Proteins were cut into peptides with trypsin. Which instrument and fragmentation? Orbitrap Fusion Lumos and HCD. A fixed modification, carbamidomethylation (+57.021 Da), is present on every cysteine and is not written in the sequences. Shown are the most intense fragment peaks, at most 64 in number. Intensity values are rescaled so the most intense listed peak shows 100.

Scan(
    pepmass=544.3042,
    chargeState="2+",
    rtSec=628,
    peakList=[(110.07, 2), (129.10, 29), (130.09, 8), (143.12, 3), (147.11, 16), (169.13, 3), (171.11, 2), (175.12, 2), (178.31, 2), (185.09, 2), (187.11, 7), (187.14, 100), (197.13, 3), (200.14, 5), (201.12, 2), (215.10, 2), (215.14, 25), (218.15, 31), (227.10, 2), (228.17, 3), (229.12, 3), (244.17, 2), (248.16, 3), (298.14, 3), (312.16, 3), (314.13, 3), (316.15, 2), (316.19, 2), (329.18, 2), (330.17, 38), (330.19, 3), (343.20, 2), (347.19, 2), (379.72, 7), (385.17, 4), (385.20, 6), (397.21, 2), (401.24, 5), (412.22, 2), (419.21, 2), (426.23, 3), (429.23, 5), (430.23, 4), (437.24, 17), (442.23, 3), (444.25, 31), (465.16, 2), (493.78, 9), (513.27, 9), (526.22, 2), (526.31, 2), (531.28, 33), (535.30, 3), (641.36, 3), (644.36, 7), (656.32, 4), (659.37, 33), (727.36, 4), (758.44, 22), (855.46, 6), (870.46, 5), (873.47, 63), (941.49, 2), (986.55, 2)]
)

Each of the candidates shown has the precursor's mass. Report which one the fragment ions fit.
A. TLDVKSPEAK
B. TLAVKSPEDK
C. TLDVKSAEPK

A = TLDVKSPEAK. Number of matched b and y ions: 19 for A, 7 for B and 17 for C.

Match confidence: 99%
Peak labels: {"187.14": "a2", "873.47": "y8", "330.17": "b3", "659.37": "y6", "531.28": "y5", "218.15": "y2", "444.25": "y4", "129.10": "y1-H2O", "215.14": "b2", "758.44": "y7", "437.24": "y8++", "147.11": "y1", "493.78": "y9++", "513.27": "y5-H2O", "130.09": "y1-NH3", "187.11": "internal DV-CO", "644.36": "b6", "379.72": "y7++", "855.46": "y8-H2O", "870.46": "b8", "401.24": "a4", "429.23": "b4", "200.14": "y2-H2O", "430.23": "internal DVKS", "385.17": "internal SPEA", "641.36": "y6-H2O", "314.13": "internal SPE", "298.14": "internal PEA", "426.23": "y4-H2O", "442.23": "internal KSPE", "229.12": "internal LD", "228.17": "internal VK", "535.30": "precursor-H2O++", "197.13": "b2-H2O", "312.16": "b3-H2O", "330.19": "y6++", "227.10": "internal PE", "201.12": "y2-NH3", "986.55": "y9", "185.09": "internal SP", "343.20": "internal DVK", "941.49": "b9", "329.18": "y3-H2O", "347.19": "y3", "215.10": "internal DV"}